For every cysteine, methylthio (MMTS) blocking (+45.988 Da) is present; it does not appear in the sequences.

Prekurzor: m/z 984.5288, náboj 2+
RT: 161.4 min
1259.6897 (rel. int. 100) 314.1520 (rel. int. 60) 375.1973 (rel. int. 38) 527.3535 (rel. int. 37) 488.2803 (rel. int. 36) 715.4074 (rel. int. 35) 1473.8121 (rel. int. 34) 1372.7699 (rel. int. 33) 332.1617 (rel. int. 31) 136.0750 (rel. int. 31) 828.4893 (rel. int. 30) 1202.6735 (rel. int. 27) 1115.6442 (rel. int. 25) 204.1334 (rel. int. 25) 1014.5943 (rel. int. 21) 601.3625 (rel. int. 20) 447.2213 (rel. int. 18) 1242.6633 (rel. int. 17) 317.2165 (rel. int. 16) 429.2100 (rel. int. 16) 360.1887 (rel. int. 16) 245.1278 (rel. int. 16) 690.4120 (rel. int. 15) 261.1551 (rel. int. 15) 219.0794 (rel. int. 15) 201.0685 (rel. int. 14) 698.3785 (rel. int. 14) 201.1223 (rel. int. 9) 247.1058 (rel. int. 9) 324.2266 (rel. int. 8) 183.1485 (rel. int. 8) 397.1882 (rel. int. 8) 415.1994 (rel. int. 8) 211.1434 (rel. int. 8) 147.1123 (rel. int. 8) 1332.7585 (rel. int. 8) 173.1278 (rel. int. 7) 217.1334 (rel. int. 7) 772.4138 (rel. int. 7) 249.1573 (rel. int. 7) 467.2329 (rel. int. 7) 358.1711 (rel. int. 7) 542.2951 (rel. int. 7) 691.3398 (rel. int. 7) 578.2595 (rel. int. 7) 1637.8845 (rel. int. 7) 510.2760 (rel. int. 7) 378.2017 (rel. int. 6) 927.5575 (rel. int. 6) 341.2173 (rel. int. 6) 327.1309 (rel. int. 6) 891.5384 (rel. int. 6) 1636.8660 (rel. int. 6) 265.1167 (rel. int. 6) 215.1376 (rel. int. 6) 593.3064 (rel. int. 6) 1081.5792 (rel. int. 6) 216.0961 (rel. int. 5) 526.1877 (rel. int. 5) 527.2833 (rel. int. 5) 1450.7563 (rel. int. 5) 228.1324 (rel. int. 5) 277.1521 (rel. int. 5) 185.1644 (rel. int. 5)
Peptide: MSLYTLGSTSVLNLLNNK
Match probability: 99%
Precursor mass error: +1.7 ppm; Backbone bonds with an ion: 16 of 17; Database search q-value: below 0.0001; Protein match: Chitin synthase 3 complex protein CSI2 (CSI2, Q08054); Position in protein: 216-233; Observed mass: 1967.043 Da; Order not fixed by the main ion series: M1-S2
Peaks accounted for:
Y immonium 136.0750
y1+ 147.1123
internal SL-CO 173.1278
b2-H2O+ 201.0685
internal SL 201.1223
internal TL 215.1376
b2+ 219.0794
internal LN 228.1324
internal YT-H2O 247.1058
internal LY-CO 249.1573
y2+ 261.1551
internal YT 265.1167
internal LY 277.1521
b3-H2O+ 314.1520
b3+ 332.1617
internal LNL 341.2173
y3-NH3+ 358.1711
internal LYT-H2O 360.1887
y3+ 375.1973
internal LYT 378.2017
y4+ 488.2803
b5-H2O+ 578.2595
y5+ 601.3625
b6-H2O+ 691.3398
y6-NH3+ 698.3785
y6+ 715.4074
y7+ 828.4893
y8+ 927.5575
y9+ 1014.5943
y10+ 1115.6442
y11+ 1202.6735
y12-NH3+ 1242.6633
y12+ 1259.6897
y13+ 1372.7699
y14+ 1473.8121
y15+ 1636.8660

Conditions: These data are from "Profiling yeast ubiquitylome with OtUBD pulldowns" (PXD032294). The sample comes from Saccharomyces cerevisiae. Sample conditions: material: whole cell lysate, affinity pulldown eluate; medium: YPD; time: mid-exponential phase. The peptides come from proteins digested with trypsin. Data acquired on Q Exactive.